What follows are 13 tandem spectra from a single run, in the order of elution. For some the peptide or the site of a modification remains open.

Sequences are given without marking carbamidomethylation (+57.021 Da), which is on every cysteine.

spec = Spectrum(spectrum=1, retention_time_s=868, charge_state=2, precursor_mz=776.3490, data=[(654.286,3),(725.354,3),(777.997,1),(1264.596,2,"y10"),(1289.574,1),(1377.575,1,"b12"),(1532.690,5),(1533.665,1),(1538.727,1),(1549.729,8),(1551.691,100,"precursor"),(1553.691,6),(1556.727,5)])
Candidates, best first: {"ASERAEMMELNDR": 0.60, "other": 0.40}

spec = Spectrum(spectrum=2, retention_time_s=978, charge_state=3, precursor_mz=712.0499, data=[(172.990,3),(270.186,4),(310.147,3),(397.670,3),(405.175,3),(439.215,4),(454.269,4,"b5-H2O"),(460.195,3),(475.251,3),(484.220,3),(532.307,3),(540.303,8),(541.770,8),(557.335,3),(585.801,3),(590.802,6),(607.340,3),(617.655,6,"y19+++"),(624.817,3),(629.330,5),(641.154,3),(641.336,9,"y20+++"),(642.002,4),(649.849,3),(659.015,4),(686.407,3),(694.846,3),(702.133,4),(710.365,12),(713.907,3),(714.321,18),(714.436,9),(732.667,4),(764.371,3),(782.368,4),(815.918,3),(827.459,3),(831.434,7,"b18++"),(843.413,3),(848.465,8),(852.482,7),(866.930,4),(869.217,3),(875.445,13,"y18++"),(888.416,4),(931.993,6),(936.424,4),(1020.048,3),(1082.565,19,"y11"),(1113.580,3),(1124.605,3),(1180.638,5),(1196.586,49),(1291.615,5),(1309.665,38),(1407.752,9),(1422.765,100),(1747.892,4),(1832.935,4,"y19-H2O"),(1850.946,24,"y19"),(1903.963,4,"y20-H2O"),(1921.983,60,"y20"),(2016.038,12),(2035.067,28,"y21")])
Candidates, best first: {"VLATSSGVHSLASGTGHVQVAR": 0.90}
Modified residues: none | Calculated monoisotopic mass: 2133.1291 Da | Precursor mass error: -0.6 ppm | Backbone bonds with an ion: 6 of 21
Further peaks fit a co-eluting peptide: ILNDDTALKEYK, charge 2, m/z 711.88; its peaks: y3 439.22, y7 852.48, b10 1113.58, y10 1196.59, y11 1309.67

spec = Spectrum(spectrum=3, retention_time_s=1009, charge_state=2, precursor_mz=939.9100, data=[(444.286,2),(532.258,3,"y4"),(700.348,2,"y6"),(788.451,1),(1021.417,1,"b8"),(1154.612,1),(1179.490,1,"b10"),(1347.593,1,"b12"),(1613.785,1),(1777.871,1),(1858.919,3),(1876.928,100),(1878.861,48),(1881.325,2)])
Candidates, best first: {"LSCSYSHWSAPAPQCK": 0.60, "other": 0.40}

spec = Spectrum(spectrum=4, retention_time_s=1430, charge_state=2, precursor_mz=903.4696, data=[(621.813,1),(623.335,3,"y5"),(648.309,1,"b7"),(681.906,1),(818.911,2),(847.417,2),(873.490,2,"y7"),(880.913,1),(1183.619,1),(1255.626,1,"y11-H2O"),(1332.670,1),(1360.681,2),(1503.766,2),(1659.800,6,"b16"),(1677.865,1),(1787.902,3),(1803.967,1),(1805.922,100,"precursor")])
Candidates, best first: {"LGPHAGDVEGHLSFLEK": 0.90}
Modified residues: none | Calculated monoisotopic mass: 1804.9108 Da | Precursor mass error: +7.7 ppm | Backbone bonds with an ion: 4 of 16

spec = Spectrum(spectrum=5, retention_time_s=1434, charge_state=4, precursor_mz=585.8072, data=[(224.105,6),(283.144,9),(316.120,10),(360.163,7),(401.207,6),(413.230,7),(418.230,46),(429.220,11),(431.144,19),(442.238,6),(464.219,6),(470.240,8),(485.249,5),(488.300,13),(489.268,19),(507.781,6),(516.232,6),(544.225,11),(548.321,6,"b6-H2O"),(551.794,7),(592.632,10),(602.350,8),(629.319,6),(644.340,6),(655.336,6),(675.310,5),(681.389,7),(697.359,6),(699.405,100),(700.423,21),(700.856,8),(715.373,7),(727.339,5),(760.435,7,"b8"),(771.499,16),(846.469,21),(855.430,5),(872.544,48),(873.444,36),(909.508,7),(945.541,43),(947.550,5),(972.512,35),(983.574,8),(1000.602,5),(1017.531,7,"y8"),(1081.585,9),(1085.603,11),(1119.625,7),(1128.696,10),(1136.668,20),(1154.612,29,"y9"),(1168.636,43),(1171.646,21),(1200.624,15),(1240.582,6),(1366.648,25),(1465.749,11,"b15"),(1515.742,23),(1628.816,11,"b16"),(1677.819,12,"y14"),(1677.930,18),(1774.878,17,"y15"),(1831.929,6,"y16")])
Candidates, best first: {"QLGLPGPPDVPDHAAYHPFRR": 0.90}
Modified residues: none | Calculated monoisotopic mass: 2339.1923 Da | Precursor mass error: +3.1 ppm | Backbone bonds with an ion: 8 of 20

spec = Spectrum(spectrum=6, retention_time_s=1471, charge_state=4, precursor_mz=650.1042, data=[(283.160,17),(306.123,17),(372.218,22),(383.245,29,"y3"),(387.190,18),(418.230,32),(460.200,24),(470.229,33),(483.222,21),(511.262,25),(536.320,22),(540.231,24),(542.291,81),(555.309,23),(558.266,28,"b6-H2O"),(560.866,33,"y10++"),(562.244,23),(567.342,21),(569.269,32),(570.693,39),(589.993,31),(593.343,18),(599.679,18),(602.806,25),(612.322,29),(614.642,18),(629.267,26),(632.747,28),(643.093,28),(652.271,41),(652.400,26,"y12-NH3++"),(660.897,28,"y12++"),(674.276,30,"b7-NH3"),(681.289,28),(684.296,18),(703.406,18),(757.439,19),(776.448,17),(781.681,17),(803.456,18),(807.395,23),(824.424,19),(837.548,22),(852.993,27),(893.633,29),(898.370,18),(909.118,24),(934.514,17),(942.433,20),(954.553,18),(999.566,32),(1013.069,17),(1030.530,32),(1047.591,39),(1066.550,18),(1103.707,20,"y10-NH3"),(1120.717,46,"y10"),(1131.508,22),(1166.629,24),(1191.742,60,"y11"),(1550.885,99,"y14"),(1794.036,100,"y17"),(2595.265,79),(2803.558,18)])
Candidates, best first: {"VFSNGADLSGVTEEAPLKLSKAVHK": 0.90}
Modified residues: none | Calculated monoisotopic mass: 2596.3861 Da | Precursor mass error: +0.6 ppm | Backbone bonds with an ion: 6 of 24

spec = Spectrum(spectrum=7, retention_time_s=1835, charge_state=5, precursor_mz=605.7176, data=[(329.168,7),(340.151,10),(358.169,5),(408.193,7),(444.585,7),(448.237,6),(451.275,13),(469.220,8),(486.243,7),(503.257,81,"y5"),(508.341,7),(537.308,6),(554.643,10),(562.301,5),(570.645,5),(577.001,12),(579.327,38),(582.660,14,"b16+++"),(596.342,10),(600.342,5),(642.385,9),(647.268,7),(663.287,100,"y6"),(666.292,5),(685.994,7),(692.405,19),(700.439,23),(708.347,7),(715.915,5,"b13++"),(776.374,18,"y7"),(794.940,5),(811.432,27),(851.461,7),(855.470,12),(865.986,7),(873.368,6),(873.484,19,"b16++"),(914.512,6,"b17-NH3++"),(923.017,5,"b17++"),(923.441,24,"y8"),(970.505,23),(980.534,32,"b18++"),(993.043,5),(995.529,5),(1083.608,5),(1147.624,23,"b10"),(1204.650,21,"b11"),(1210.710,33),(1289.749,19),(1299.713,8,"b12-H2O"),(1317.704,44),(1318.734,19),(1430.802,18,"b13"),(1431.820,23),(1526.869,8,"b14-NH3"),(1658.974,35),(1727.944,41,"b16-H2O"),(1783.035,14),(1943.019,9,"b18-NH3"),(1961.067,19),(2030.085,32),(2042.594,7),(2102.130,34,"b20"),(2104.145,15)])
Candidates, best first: {"RLEKEVGTPHGIILDSVDAAFICPGSSR": 0.90}
Modified residues: only the fixed ones | Calculated monoisotopic mass: 3023.5499 Da | Precursor mass error: +0.6 ppm | Backbone bonds with an ion: 10 of 27

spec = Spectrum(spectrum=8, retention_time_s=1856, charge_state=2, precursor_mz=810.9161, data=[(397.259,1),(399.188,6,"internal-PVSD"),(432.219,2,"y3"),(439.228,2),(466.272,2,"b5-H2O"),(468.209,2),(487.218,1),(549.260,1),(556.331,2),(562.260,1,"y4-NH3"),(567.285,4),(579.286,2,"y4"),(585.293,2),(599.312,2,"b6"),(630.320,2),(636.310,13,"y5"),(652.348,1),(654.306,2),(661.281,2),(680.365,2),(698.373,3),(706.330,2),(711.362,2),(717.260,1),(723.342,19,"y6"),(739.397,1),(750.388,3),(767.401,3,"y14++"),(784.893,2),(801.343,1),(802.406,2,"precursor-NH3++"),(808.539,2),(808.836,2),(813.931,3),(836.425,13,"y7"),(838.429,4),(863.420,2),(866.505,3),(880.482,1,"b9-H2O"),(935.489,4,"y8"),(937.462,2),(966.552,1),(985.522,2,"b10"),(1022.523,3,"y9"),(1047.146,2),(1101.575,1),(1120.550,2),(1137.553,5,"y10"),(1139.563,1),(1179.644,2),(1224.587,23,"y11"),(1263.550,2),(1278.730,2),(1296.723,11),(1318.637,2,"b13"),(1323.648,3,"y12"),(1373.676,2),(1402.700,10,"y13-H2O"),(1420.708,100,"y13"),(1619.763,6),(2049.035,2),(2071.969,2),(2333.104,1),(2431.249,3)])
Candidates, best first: {"SLPVSDSVLSGFEQR": 0.99}
Modified residues: none | Calculated monoisotopic mass: 1619.8155 Da | Precursor mass error: +1.3 ppm | Backbone bonds with an ion: 13 of 14

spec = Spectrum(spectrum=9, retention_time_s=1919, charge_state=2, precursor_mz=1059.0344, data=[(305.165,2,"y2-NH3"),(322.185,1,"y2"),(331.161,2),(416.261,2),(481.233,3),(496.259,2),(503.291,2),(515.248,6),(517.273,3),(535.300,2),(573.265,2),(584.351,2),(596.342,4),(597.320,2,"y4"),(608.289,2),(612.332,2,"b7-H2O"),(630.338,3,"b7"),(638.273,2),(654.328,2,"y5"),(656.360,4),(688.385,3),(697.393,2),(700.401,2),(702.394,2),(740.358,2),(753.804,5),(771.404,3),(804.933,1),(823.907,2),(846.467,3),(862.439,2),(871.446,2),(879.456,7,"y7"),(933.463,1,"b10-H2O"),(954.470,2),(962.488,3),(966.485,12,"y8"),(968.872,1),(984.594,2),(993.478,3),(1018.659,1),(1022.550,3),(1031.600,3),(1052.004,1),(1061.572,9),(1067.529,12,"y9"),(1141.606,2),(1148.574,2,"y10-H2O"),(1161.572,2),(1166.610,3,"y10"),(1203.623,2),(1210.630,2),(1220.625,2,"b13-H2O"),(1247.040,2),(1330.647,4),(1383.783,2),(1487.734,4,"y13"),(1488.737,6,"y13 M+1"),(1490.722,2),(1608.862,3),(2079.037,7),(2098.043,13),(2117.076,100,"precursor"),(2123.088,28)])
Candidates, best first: {"VISSGSVASYVTSPQGFQFR": 0.90}
Modified residues: none | Calculated monoisotopic mass: 2116.0589 Da | Precursor mass error: -2.2 ppm | Backbone bonds with an ion: 8 of 19

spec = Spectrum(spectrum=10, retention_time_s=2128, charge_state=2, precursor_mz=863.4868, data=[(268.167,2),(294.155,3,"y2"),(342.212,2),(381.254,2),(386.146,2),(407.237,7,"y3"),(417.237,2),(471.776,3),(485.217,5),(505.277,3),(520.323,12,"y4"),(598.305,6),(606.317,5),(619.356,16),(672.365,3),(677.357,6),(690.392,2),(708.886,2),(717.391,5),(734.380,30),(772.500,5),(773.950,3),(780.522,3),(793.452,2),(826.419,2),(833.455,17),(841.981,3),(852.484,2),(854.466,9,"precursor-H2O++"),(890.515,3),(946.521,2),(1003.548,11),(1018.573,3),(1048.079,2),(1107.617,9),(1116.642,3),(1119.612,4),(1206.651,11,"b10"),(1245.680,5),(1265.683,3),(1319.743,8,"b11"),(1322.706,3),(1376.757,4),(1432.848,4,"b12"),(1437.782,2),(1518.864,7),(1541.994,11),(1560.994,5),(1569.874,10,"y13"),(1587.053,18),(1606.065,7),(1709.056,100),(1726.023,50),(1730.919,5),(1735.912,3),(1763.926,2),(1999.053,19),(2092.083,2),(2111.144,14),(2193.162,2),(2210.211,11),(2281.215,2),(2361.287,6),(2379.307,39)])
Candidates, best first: {"RPSKPHMFPKILM[Oxidation]K": 0.90}
Modified residues: oxidation on M13 | Calculated monoisotopic mass: 1724.9582 Da | Precursor mass error: +0.5 ppm | Backbone bonds with an ion: 4 of 13

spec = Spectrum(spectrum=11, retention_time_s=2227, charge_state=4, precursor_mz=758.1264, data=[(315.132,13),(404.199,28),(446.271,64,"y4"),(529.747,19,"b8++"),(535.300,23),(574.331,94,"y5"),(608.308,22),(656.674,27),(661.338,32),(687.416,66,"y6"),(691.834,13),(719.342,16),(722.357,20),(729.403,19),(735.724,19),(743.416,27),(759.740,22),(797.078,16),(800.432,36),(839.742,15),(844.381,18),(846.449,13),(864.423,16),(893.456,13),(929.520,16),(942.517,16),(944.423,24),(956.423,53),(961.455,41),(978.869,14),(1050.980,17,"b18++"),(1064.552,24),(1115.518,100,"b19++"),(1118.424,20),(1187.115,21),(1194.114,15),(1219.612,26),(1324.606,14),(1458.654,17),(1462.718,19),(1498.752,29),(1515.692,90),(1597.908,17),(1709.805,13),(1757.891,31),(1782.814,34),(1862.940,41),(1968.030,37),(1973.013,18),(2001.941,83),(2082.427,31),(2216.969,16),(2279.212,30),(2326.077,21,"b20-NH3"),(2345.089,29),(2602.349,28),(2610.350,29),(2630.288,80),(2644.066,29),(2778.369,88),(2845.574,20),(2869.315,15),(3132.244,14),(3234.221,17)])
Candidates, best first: {"CDRNLVWNAGALHYSDEVEIIQGLTR": 0.90}
Modified residues: only the fixed ones | Calculated monoisotopic mass: 3028.4825 Da | Precursor mass error: -2.0 ppm | Backbone bonds with an ion: 6 of 25

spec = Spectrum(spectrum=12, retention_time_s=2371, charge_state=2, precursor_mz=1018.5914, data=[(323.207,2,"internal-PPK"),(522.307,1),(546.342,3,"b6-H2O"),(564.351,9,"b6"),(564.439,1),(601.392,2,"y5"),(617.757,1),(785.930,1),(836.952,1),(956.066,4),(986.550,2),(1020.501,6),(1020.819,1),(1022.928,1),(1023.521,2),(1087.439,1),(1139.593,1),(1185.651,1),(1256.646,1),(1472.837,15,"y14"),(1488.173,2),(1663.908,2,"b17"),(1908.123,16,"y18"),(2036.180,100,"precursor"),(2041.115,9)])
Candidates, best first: {"GAPPKIPGGATLVFEVELLK": 0.60, "other": 0.40}

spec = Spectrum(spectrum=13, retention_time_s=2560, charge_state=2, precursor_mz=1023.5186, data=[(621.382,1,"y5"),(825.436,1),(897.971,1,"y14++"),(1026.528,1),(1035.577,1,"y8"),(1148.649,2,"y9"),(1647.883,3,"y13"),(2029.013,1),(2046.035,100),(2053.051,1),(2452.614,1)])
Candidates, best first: {"SYFPESWLWEVHLVPR isolated at M+1": 0.90}
Modified residues: none | Calculated monoisotopic mass: 2044.0207 Da | Backbone bonds with an ion: 5 of 15

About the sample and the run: Sample: Homo sapiens. Proteolysis: trypsin. The experiment used maXis as its mass spectrometer.